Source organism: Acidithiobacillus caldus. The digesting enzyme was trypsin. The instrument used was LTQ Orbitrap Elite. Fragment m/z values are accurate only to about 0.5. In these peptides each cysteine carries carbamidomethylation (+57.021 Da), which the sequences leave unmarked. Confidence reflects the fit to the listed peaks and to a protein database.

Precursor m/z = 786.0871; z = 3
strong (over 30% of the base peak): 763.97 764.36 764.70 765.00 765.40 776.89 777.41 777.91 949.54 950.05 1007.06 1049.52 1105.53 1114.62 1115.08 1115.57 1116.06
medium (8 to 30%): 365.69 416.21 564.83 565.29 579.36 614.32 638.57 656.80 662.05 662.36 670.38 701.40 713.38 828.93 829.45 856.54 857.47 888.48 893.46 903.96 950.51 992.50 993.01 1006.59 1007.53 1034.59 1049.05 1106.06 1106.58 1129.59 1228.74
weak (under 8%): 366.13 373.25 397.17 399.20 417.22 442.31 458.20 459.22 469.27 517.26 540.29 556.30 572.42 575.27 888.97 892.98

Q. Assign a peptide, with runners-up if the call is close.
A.
1. KSENPSITRDVSGEGVQQALLK - 99%

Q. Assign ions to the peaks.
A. 373.25 -> y3, 572.42 -> y5, 856.54 -> y8, 1129.59 -> y11, 1228.74 -> y12, 949.54 -> y18++, 1006.59 -> y19++, 1114.62 -> y21++, 459.22 -> b4, 556.30 -> b5, 564.83 -> b10++, 614.32 -> b11++, 828.93 -> b16++, 892.98 -> b17++, 638.57 -> b18+++, 992.50 -> b19++, 662.36 -> b19+++, 1049.52 -> b20++, 1105.53 -> b21++, 442.31 -> b4-NH3, 857.47 -> b8 or y16++

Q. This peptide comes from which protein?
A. ATP-dependent Clp protease ATP-binding subunit ClpX (clpX, A0A1E7YN30), residues 195 to 216.

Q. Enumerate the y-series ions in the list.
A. y3, y5, y8, y11, y12, y18, y19 and y21.

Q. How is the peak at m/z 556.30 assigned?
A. The signal at m/z 556.30 corresponds to b5, namely the first 5 residues (KSENP), charge 1+.